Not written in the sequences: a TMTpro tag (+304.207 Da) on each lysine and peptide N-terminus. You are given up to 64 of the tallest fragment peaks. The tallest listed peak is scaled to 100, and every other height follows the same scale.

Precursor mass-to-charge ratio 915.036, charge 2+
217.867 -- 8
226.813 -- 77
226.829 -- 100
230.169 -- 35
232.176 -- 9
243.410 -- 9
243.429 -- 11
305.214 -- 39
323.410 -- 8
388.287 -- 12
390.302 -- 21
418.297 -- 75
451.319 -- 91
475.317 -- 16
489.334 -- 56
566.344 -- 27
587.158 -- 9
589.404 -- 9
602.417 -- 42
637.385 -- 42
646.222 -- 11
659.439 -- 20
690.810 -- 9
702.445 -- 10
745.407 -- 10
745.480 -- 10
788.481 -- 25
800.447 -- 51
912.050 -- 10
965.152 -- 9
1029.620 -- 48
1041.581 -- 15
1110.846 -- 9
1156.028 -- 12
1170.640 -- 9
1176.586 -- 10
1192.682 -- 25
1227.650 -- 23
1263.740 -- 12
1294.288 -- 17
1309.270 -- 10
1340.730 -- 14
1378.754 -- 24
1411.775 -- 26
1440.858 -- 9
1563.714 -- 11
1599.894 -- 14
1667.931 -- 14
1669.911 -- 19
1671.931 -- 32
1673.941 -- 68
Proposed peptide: LALGEQLYADK
ID confidence: 99%
Elemental formula: C71[13C]14H139N15[15N]4O24
Explained intensity: 53%
Bond coverage: 9 of 10
Observed mass: 1828.057 Da
Explained peaks:
intact tag	305.214
a1	390.302
b1	418.297
y1	451.319
b2	489.334
y2	566.344
b3	602.417
y3	637.385
b4	659.439
b5	788.481
y4	800.447
b7	1029.620
y6	1041.581
y7	1170.640
b8	1192.682
y8	1227.650
b9	1263.740
y9	1340.730
b10	1378.754
y10	1411.775

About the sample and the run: enzyme=trypsin. The mass spectrometer used for acquisition was Orbitrap Fusion Lumos.